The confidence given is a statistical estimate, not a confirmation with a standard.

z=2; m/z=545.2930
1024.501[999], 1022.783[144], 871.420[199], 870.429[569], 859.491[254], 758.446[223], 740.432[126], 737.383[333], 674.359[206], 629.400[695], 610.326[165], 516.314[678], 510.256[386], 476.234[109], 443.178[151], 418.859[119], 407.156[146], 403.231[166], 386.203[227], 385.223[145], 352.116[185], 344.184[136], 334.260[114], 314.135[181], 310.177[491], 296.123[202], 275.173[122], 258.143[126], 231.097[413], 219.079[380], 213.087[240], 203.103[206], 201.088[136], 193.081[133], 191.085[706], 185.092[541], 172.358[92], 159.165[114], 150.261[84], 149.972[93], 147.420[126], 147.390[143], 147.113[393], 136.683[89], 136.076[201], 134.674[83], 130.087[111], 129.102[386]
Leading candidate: ETTELLQQK (confident)
Elemental formula: C46H80N12O18
Intensity explained: 41%
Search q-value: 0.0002
Organism: Trichoplusia ni
Residues the ladder does not order: E1-T2
What each peak is: 147.113 (y1), 275.173 (y2), 403.231 (y3), 516.314 (y4), 629.400 (y5), 758.446 (y6), 859.491 (y7), 231.097 (b2), 129.102 (y1-H2O), 130.087 (y1-NH3), 258.143 (y2-NH3), 385.223 (y3-H2O), 386.203 (y3-NH3), 740.432 (y6-H2O), 213.087 (b2-H2O), 314.135 (b3-H2O), 443.178 (b4-H2O), 203.103 (a2), 344.184 (internal-TEL)

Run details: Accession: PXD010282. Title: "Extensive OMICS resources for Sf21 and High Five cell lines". The study's record names Spodoptera frugiperda and Trichoplusia ni. Recorded for this sample: strain: High Five; material: cells; extract: tryptic peptides, high pH reversed-phase prefractionated; method: MaxQuant Andromeda peak list, HCD FTMS. Protease for the digest: trypsin. Fragment m/z values are singly charged equivalents where a charge could be assigned, and as recorded otherwise.